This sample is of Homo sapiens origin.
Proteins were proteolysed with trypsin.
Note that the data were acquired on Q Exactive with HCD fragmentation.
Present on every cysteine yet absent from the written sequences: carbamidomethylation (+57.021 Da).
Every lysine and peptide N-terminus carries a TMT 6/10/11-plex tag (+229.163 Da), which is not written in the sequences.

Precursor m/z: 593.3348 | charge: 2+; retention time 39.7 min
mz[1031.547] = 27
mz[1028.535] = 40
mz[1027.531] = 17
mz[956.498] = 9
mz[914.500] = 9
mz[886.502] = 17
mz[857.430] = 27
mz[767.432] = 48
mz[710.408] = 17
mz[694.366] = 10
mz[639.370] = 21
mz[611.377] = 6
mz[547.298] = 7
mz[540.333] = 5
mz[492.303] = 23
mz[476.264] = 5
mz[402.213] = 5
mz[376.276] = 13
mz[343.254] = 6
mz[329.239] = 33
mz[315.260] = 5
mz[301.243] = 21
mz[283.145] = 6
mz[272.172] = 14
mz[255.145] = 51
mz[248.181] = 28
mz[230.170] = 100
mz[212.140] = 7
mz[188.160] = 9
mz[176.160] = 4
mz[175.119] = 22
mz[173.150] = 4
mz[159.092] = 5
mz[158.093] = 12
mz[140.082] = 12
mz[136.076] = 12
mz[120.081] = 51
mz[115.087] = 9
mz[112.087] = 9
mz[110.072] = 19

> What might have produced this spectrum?
1. VYFAGFPR (0.99)

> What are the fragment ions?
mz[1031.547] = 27 n/a
mz[1028.535] = 40 n/a
mz[1027.531] = 17 n/a
mz[956.498] = 9 n/a
mz[914.500] = 9 b6
mz[886.502] = 17 a6
mz[857.430] = 27 y7
mz[767.432] = 48 b5
mz[710.408] = 17 b4
mz[694.366] = 10 y6
mz[639.370] = 21 b3
mz[611.377] = 6 a3
mz[547.298] = 7 y5
mz[540.333] = 5 n/a
mz[492.303] = 23 b2
mz[476.264] = 5 y4
mz[402.213] = 5 y3-NH3
mz[376.276] = 13 n/a
mz[343.254] = 6 n/a
mz[329.239] = 33 b1
mz[315.260] = 5 n/a
mz[301.243] = 21 a1
mz[283.145] = 6 n/a
mz[272.172] = 14 y2
mz[255.145] = 51 y2-NH3
mz[248.181] = 28 n/a
mz[230.170] = 100 intact tag
mz[212.140] = 7 n/a
mz[188.160] = 9 n/a
mz[176.160] = 4 n/a
mz[175.119] = 22 y1
mz[173.150] = 4 n/a
mz[159.092] = 5 n/a
mz[158.093] = 12 y1-NH3
mz[140.082] = 12 n/a
mz[136.076] = 12 immonium Y
mz[120.081] = 51 immonium F
mz[115.087] = 9 n/a
mz[112.087] = 9 immonium R-NH3
mz[110.072] = 19 n/a

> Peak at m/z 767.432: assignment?
The peak at m/z 767.432 belongs to b5, i.e. the first 5 residues (VYFAG), charge 1+.

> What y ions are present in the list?
y1, y2, y4, y5, y6 and y7.

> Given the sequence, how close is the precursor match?
That is an error of +0.4 ppm, since the calculated m/z is 593.3345.